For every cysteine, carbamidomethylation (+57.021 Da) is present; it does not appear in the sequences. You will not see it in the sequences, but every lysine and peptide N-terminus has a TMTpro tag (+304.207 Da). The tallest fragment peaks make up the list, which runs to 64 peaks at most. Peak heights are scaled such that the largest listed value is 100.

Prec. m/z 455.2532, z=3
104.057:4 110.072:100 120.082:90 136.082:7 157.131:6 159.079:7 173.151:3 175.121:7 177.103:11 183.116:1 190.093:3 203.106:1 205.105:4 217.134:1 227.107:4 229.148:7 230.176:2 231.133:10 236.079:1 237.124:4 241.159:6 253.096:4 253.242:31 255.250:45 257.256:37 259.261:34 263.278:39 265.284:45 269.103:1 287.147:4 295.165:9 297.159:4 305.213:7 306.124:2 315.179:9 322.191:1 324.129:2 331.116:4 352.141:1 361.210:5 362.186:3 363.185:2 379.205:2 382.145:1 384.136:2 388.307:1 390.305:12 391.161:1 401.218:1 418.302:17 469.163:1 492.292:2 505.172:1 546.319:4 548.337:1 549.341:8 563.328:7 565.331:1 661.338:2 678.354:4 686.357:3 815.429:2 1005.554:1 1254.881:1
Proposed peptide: IMHDAIGFR
Estimated confidence: 99%
PTMs: only the fixed ones; Chemical formula: C55[13C]7H99N15[15N]2O15S; Precursor mass error: -1.8 ppm; Matched intensity: 42%; Backbone bonds with an ion: 8 of 8; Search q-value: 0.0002; Observed mass: 1362.738 Da; Residues whose order the peaks leave open: none
Assigned peaks: Imm-H at 110.072 | Imm-F at 120.082 | y1+ at 175.121 | whole tag at 305.213 | y2+ at 322.191 | internal HDA at 324.129 | y3-NH3+ at 362.186 | y3+ at 379.205 | internal MHD at 384.136 | a1+ at 390.305 | b4++ at 401.218 | b1+ at 418.302 | y4+ at 492.292 | b2+ at 549.341 | y5+ at 563.328 | y6-NH3+ at 661.338 | y6+ at 678.354 | y7+ at 815.429

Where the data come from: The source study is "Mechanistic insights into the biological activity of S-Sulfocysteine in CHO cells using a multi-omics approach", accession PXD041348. Sample origin: Cricetulus griseus. Enzymatic digestion was performed using trypsin. MS/MS acquired on timsTOF Pro.